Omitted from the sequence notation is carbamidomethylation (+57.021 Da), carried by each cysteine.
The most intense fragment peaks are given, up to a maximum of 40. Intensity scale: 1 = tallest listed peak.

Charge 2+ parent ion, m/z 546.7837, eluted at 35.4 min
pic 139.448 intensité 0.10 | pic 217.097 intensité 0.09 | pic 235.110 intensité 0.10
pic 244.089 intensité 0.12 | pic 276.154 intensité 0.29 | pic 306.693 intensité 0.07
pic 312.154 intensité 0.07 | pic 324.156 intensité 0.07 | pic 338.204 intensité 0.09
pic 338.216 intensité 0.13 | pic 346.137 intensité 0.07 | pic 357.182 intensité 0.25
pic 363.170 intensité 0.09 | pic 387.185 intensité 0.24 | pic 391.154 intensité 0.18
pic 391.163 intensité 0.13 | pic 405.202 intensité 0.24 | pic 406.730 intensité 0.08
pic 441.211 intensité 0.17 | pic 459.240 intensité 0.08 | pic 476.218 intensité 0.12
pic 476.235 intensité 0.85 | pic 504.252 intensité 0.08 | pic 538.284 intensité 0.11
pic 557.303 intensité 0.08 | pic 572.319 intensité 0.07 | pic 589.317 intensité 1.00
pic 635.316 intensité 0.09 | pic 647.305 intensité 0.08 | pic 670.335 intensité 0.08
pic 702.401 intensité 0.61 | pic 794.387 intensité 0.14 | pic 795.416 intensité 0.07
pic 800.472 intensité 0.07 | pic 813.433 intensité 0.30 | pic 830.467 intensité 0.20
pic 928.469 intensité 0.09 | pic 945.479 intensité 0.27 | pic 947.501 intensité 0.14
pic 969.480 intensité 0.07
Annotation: 235.110 (a2); 276.154 (y2); 363.170 (a3); 387.185 (y3-18); 391.163 (b3); 405.202 (y3); 406.730 (y7-18(2+)); 476.235 (y4); 504.252 (b4); 589.317 (y5); 702.401 (y6); 813.433 (y7-17); 830.467 (y7); 928.469 (y8-17); 945.479 (y8)
Call: FDQLLAEEK
Match probability: 0.99
PTMs: none; Chemical formula: C49H77N11O17; Error: +2.7 ppm; Share of listed intensity explained: 64%; Bonds covered: 7 of 8; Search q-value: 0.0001; Precursor neutral mass: 1091.553 Da; Order not fixed by the main ion series: E8-K9

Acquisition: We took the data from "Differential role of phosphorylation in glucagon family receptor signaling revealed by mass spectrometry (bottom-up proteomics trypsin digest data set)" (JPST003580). Organism(s): Homo sapiens. Experimental condition: strain: FreeStyle 293-F; material: cells; treatment: vehicle (DMSO); time: 10 min. The enzyme used for digestion was trypsin.